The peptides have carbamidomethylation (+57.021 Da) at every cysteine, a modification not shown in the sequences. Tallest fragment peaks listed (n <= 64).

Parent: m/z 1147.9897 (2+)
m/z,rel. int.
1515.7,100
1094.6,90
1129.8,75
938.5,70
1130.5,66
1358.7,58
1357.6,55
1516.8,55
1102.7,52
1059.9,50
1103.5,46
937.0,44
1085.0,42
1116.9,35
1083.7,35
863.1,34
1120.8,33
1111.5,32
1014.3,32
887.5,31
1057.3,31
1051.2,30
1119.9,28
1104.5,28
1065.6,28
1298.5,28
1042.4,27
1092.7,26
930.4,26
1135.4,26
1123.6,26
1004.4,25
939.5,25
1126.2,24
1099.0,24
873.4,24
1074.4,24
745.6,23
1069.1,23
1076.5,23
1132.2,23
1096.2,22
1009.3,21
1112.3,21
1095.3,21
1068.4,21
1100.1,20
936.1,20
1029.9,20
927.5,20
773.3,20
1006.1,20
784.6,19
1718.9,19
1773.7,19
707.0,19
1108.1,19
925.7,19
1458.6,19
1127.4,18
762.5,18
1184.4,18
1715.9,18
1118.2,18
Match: TCGFNSIGCGFRPGNFSCVSA
Probability: 0.99
Elemental formula: C96H143N29O31S3 | Calculated monoisotopic mass: 2293.9667 Da | Matched intensity: 29% | Cleavages seen: 6 of 20 | From protein: Keratin, type II cuticular Hb3 (KRT83, P78385) | Taxon: Homo sapiens
Annotation: b7-H2O at 762.5; y9 at 938.5; y9 M+1 at 939.5; y10-H2O at 1076.5; y10 at 1094.6; b11-NH3 at 1184.4; y12 at 1298.5; b12 at 1357.6; b12 M+1 at 1358.7; y13 at 1458.6; y14 at 1515.7; y14 M+1 at 1516.8; y16 at 1715.9

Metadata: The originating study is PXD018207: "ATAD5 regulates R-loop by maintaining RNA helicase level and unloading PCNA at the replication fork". Material from Homo sapiens was analysed. The study asks how ATAD5, a PCNA unloader, limits R-loops at transcription-replication conflicts. Strep-tagged ATAD5 was pulled down from nuclear extracts of transfected HEK293T cells and compared with mock pull-downs to identify interacting proteins such as RNA helicases. HEK293T nuclear extracts, Strep-Tactin pull-down of Strep-tagII-ATAD5, desthiobiotin elution, SDS-PAGE, in-gel trypsin digestion; EASY-nLC 1200 with PepMap C18 column, Orbitrap Fusion Lumos MS/MS. Experimental condition: strain: HEK293T; material: nuclear extract; extract: Strep-Tactin pull-down. The proteins were cleaved with trypsin. The instrument in this experiment was Orbitrap Fusion Lumos; ions were fragmented by CID. Fragment masses are of low resolution, good to about 0.5 m/z.